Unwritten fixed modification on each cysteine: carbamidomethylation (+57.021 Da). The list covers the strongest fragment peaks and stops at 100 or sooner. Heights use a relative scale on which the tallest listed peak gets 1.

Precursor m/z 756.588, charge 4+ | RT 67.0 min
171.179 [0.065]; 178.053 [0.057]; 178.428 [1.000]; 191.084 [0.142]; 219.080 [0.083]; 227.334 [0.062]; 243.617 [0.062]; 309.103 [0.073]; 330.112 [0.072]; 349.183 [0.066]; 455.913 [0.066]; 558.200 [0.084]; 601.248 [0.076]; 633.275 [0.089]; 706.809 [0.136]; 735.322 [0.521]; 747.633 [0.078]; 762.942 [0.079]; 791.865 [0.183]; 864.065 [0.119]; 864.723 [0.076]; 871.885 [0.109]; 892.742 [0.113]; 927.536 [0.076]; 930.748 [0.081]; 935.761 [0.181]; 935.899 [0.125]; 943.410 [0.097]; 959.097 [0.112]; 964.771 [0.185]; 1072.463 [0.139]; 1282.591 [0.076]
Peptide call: MSESGFKLLCQCLGFGSGHFRCDSSR (highly likely, 90%)
Mods: only the fixed ones
Elemental formula: C126H195N39O40S4
Calculated mass: 3022.3306 Da
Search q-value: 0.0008
Protein match: Fibronectin (FN1, P02751)
Location: 2315-2340
Species: Homo sapiens
Neutral mass: 3022.323 Da
Stretches of unproven order: S4-L8, L9-C10, G16-D23, S24-R26
Fragment annotation:
191.084,a_2
219.080,b_2
330.112,b_3-H2O
349.183,y_3
633.275,y_11^2
706.809,y_12^2
735.322,y_13^2
791.865,y_14^2
871.885,y_15^2
892.742,y_23^3
935.761,y_24^3
935.899,y_16^2
943.410,b_17-NH3^2
964.771,y_25^3
1072.463,y_18^2

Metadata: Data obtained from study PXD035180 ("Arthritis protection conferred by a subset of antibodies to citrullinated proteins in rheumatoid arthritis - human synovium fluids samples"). The sample was obtained from Homo sapiens. Experimental condition: material: synovial fluid, immunoprecipitated; clinical group: rheumatoid arthritis. Protease for the digest: trypsin. Fragmentation by HCD; spectra measured on Orbitrap Fusion Lumos.